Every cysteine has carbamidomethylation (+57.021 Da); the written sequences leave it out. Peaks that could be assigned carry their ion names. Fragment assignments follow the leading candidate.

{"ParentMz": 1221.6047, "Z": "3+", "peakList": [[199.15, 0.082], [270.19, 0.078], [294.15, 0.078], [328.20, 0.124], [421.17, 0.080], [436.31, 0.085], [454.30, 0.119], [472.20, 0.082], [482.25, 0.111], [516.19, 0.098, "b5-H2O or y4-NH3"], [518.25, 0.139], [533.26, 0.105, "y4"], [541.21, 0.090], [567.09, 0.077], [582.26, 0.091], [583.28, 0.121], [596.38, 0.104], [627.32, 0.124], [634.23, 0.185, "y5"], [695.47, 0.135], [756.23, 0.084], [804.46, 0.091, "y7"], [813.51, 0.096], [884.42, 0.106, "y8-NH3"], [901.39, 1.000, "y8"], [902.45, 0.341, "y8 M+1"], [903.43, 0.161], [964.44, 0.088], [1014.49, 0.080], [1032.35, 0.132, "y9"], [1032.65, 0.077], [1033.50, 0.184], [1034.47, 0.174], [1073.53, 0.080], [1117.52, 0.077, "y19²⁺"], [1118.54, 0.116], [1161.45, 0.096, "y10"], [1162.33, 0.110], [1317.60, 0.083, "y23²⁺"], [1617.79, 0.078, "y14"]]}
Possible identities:
1. GMFPTIAAQIVDNAPYEKVEDVLEMPGLTEEQK | 0.90
PTMs: none | Elemental formula: C162H256N38O54S2 | Precursor mass error: +0.7 ppm | Intensity explained: 45% | Backbone bonds with an ion: 9 of 32 | Residues whose order the peaks leave open: G1-I10, V11-A14, P15-V19, E20-L23, G27-L28, E30-K33

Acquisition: Organism(s): Trichodesmium erythraeum IMS101. Recorded for this sample: strain: IMS101. Protease used: trypsin. Note that the instrument was Orbitrap Fusion. Expect fragment mass errors of up to 0.5 m/z.